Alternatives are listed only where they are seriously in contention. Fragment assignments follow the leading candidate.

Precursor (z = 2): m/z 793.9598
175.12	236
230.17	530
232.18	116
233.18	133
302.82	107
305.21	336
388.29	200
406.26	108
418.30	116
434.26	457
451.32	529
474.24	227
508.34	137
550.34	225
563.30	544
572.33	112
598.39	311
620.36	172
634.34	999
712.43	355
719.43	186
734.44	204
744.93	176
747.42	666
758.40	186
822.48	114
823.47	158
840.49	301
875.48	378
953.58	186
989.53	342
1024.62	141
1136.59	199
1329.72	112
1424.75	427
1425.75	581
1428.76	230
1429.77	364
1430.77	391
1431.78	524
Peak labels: cleaved tag (305.21), a1 (406.26), b1 (434.26), y1 (451.32), b2 (563.30), y2 (598.39), b3 (634.34), y3 (712.43), a4 (719.43), b4 (747.42), y4-H2O (822.48), y4-NH3 (823.47), y4 (840.49), b5 (875.48), y5 (953.58), b6 (989.53), y6 (1024.62), b7 (1136.59)
Rank 1: (tmtpro)-EEAIQNFK(tmtpro) [0.99]
Elemental formula: C59[13C]14H117N13[15N]4O21
Precursor error: +5.6 ppm
Backbone bonds with an ion: 7 of 7
Source protein: Transcription elongation regulator 1 (Tcerg1, Q8CGF7)
Residues: 899-906
Protein's organism: Mus musculus
Observed mass: 1585.905 Da
Residues the ladder does not order: none

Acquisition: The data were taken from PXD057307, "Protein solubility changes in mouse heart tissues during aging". organism=Mus musculus. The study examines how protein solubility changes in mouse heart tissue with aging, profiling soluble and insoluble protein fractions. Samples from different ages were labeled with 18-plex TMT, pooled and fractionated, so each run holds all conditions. The enzyme used for digestion was trypsin. Tandem mass spectra were obtained on Q Exactive HF by means of HCD fragmentation.